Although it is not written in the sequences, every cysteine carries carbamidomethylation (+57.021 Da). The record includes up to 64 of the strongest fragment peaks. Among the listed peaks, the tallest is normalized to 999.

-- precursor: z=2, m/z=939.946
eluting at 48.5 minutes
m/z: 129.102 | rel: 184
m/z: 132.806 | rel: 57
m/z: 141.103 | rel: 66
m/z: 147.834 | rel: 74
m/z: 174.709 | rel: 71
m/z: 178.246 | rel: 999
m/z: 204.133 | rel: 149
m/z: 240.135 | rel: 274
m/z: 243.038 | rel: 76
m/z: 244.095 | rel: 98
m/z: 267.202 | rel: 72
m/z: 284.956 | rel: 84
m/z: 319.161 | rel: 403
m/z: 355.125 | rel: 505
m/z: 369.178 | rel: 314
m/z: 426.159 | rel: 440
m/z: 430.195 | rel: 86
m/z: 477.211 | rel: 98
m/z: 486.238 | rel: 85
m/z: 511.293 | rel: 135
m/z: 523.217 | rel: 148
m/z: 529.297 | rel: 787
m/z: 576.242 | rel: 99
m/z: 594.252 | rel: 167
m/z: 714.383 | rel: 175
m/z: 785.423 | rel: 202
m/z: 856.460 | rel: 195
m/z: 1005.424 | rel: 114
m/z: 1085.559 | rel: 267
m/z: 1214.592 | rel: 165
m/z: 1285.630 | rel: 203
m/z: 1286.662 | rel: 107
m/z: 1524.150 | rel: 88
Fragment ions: {"204.13": "y2 +GK", "319.16": "y3 +D", "529.30": "y5 +PL", "714.38": "y7 +GQ", "785.42": "y8 +A", "856.46": "y9 +A", "1085.56": "y12 +GTA", "1214.59": "y13 +E", "1285.63": "y14 +A", "355.13": "b4", "426.16": "b5 +A", "523.22": "b6 +P", "594.25": "b7 +A", "129.10": "y1-H2O", "511.29": "y5-H2O", "576.24": "b7-H2O", "1005.42": "b12-H2O", "240.14": "int(APA)", "244.10": "int(AGD)", "369.18": "int(PAAE)"}
Best candidate: [-17.0265]-QAGDAPAAEGTAAAGQPLDGK (0.99)
Modified residues: cyclisation to pyroglutamate on the N-terminus | Formula: C78H123N23O31 | Calculated mass: 1877.8755 Da | Backbone bonds with an ion: 12 of 20 | Neutral mass: 1877.877 Da

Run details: The sample was obtained from Moorella thermoacetica ATCC 39073. The sample: strain: ATCC 39073. Protease: trypsin. The fragmentation method was HCD, and the measurements were made on Orbitrap Fusion Lumos.